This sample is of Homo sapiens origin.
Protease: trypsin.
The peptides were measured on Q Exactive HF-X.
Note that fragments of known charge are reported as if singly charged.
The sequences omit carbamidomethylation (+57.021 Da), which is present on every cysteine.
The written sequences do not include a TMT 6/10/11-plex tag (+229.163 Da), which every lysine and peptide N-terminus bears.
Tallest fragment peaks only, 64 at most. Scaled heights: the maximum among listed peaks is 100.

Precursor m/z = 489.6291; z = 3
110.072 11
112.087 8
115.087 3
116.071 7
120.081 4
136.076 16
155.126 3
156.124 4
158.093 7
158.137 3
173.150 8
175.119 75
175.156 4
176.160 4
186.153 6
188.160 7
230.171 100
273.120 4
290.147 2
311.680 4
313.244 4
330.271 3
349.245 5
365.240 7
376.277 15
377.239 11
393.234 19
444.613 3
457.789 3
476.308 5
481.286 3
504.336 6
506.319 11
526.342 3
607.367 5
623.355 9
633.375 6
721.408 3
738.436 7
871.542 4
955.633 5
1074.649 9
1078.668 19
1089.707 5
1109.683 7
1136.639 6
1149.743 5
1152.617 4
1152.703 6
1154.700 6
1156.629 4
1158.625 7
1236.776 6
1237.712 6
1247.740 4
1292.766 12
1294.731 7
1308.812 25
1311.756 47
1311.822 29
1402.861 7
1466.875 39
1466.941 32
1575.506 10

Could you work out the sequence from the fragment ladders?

The neutral mass is 1465.865 Da for the 3+ precursor at m/z 489.6291.

For the y series, read from the C-terminus and start from water plus a proton (19.018):
y1 175.119: +156.101 = R
y2 290.147: +115.028 = D
y? 1074.649: +784.502 = an unread stretch
Beyond the last y ion, up to the whole peptide (MH+): 392.22 = Y with the terminal +229.16

The b ions, taken from the N-terminus, build up from a proton (1.007):
b1 393.234: +392.227 = Y with the terminal +229.16
b2 506.319: +113.085 = L/I
b3 607.367: +101.048 = T
b4 721.408: +114.041 = N
b5 1078.668: +357.260 = K(+229.16)
b7 1292.766: +214.098 = a gap consistent with D + V
Whole peptide (MH+, less water) minus the last b ion: 156.10 = R

The complement of y 290.147 lies 99.07 from b 1078.668: V

Peptide match YLTNKVDR; calc. mass 1465.866 Da. The steps do not tell L from I, so the letters chosen there are not shown by the ladders.

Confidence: firm, 99%
Marked peaks: intact tag = 230.171, y1 = 175.119, precursor = 1466.875, b1 = 393.234, b5 = 1078.668, Imm-Y = 136.076, b7 = 1292.766, b2 = 506.319, y7 = 1074.649, Imm-R-NH3 = 112.087, a1 = 365.240, y1-NH3 = 158.093, b3 = 607.367, y2-NH3 = 273.120, b4 = 721.408, y6++ = 481.286, y2 = 290.147